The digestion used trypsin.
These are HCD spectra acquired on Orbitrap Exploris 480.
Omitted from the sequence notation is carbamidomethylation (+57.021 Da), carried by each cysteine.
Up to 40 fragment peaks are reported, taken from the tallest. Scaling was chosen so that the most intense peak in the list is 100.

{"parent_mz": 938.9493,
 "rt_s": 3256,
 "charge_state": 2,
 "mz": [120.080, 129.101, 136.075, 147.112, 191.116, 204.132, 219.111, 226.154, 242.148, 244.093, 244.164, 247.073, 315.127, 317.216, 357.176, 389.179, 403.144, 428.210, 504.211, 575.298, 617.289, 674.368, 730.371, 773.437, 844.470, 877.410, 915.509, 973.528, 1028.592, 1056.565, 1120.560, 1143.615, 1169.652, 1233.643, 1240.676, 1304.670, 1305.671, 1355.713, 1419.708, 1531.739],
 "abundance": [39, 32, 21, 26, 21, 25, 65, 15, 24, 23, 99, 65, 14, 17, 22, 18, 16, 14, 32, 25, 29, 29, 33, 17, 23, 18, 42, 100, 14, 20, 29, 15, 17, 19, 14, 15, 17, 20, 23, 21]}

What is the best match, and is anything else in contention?
- MDVGSDEDIAAVVEELGK - 0.99

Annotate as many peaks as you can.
{"147.11": "y1", "204.13": "y2", "317.22": "y3", "575.30": "y5", "674.37": "y6", "773.44": "y7", "844.47": "y8", "915.51": "y9", "1028.59": "y10", "1143.62": "y11", "1531.74": "y15", "247.07": "b2", "129.10": "y1-H2O", "242.15": "AAV internal"}

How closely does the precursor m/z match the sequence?
m/z (calc) = 938.9459; error = +3.7 ppm.

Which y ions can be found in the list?
y1, y2, y3, y5, y6, y7, y8, y9, y10, y11 and y15.

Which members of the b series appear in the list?
b2.

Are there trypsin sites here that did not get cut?
Count: 0.